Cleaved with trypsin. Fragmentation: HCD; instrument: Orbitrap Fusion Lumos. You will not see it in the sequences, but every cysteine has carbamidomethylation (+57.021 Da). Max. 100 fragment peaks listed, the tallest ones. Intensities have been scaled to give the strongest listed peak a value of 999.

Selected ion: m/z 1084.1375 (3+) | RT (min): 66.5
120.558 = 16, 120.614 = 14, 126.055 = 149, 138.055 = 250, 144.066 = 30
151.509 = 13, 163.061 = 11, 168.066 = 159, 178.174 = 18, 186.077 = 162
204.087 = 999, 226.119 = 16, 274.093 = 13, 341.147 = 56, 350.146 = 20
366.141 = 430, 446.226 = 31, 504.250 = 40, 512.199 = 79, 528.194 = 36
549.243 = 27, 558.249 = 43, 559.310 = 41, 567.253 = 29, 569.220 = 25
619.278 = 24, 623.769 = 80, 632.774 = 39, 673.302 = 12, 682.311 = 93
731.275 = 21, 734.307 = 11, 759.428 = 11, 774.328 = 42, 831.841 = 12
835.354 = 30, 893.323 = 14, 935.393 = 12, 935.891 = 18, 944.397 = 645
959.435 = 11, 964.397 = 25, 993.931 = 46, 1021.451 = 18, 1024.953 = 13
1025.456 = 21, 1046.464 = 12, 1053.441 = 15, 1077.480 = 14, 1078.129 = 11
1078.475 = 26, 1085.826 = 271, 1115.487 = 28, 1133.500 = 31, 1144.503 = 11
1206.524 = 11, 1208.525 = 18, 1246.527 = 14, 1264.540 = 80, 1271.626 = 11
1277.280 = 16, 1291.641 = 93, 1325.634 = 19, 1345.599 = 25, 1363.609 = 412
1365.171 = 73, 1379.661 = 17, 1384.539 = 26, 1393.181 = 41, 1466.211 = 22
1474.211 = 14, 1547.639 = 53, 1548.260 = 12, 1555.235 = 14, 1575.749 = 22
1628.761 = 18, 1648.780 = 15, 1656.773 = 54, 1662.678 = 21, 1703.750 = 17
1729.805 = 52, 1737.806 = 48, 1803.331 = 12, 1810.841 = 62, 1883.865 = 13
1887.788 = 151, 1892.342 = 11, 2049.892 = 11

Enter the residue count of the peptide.
29 amino acid residues.

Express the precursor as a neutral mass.
3249.391 Da. Working: subtract the proton mass 1.00728 from the m/z, then multiply by 3.

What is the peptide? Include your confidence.
- DAGVKEEETSSMVPQDPEDELETDDPEMK | very strong, 99%

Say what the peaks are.
341.147  int(PQD)
504.250  y4
558.249  b11-H2O(2+)
567.253  b11(2+)
619.278  y5
623.769  b12-H2O(2+)
632.774  b12(2+)
673.302  b13-H2O(2+)
682.311  b13(2+)
734.307  y6
774.328  y13(2+)
831.841  y14(2+)
835.354  y7
935.393  y16-H2O(2+)
935.891  y16-NH3(2+)
944.397  y16(2+)
959.435  b9
964.397  y8
993.931  y17(2+)
1046.464  b10
1077.480  y9
1078.129  precursor-H2O(3+)
1115.487  b11-H2O
1133.500  b11
1206.524  y10
1208.525  b22(2+)
1246.527  b12-H2O
1264.540  b12
1345.599  b13-H2O
1363.609  b13
1547.639  y13
1662.678  y14
1703.750  b16
1887.788  y16

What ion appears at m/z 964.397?
The ion y8 gives the peak at m/z 964.397; it corresponds to the last 8 residues (ETDDPEMK), charge 1+.